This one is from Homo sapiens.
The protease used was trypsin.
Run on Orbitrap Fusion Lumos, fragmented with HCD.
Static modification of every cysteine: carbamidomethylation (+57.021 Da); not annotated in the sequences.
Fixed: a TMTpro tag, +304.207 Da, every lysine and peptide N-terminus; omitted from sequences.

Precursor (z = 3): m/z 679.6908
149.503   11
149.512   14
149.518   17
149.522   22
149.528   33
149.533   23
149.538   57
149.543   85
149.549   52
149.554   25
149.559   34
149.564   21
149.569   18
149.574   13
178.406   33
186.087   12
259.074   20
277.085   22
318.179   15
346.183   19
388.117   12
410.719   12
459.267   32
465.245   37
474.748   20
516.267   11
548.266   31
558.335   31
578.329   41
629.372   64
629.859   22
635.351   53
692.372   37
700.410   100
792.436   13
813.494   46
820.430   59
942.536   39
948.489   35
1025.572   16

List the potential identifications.
1) CLGGQQM(+15.99)ELAAVINGR (near certain, 99%)

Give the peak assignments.
y7 at 700.410, y6 at 629.372, b5 at 820.430, b3 at 635.351, y8 at 813.494, b2 at 578.329, y9 at 942.536, b4 at 692.372, b1 at 465.245, b6 at 948.489, y4 at 459.267, y5 at 558.335, internal-M(+15.99)E at 277.085, internal-M(+15.99)E-H2O at 259.074, y3 at 346.183, y10-CH4SO at 1025.572, a5 at 792.436, internal-GQ at 186.087

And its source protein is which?
Large proline-rich protein BAG6 (BAG6, P46379), residues 883 to 898.

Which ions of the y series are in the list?
y3, y4, y5, y6, y7, y8 and y9.

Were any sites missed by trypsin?
There are none.